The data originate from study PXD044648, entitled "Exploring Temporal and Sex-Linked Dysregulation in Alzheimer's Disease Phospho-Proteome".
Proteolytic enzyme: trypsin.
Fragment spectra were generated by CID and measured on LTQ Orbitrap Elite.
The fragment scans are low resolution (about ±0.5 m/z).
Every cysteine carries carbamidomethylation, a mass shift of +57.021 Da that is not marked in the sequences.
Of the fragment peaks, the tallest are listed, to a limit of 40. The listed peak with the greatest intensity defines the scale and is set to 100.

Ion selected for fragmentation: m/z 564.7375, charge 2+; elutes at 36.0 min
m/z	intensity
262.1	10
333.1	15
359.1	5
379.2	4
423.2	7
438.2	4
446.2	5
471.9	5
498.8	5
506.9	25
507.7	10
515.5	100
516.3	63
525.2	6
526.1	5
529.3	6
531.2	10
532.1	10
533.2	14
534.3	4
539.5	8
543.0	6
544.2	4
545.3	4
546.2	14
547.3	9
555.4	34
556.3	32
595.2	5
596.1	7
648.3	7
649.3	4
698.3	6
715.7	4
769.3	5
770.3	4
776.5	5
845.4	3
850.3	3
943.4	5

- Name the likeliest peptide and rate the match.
  ANS[+79.9663]QDSLASR
How sure: 99%

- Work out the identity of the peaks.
  262.1 (y2) | 333.1 (y3) | 423.2 (y8-98^2) | 446.2 (y4) | 515.5 (prec-98^2) | 529.3 (y9^2) | 533.2 (y5) | 534.3 (y5 13C) | 555.4 (prec-18^2) | 596.1 (b5) | 648.3 (y6) | 649.3 (y6 13C) | 698.3 (b7-98) | 769.3 (b8-98) | 776.5 (y7) | 845.4 (y8-98) | 850.3 (b8-17) | 943.4 (y8)

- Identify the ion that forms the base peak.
  m/z 515.5 is identified as prec-98^2, representing the whole peptide after loss of phosphoric acid.

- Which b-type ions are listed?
  b5.